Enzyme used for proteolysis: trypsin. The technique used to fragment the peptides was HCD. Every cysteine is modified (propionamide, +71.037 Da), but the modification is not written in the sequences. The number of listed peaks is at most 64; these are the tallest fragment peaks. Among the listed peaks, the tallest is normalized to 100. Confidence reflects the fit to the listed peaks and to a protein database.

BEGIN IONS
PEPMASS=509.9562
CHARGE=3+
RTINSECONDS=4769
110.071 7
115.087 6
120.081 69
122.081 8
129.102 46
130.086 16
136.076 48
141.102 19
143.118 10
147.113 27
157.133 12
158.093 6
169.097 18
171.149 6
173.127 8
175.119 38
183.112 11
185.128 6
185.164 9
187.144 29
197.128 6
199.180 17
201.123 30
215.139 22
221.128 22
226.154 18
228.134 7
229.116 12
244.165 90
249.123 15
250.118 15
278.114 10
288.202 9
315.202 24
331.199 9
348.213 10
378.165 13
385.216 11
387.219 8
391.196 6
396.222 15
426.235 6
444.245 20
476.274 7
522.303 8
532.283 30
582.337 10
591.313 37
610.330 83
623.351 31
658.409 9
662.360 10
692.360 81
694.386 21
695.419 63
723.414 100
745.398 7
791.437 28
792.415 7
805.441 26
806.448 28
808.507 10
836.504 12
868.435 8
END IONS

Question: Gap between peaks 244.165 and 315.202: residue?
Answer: The separation is 71.037, consistent with alanine (A) at residue mass 71.037.

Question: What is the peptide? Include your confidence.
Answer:
1. IDRPAGIITFEAPK (almost certain)

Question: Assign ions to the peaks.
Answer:
147.11,y1
244.17,y2
315.20,y3
444.25,y4
591.31,y5
692.36,y6
805.44,y7
229.12,b2
385.22,b3
610.33,b6
723.41,b7
836.50,b8
129.10,y1-H2O
130.09,y1-NH3
226.15,y2-H2O
426.24,y4-H2O
201.12,a2
582.34,a6
695.42,a7
808.51,a8
141.10,internal PA-CO
169.10,internal PA
187.14,internal IT-CO
197.13,internal IT-H2O
215.14,internal IT
221.13,internal TF-CO
249.12,internal TF
378.17,internal TFE
120.08,immonium F

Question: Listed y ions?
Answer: y1, y2, y3, y4, y5, y6 and y7.

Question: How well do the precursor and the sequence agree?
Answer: By calculation the m/z is 509.9558, which means an error of +0.7 ppm.

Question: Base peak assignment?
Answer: The annotation at m/z 723.414 is b7, which stands for the first 7 residues (IDRPAGI), charge 1+.

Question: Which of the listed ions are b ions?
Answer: b2, b3, b6, b7 and b8.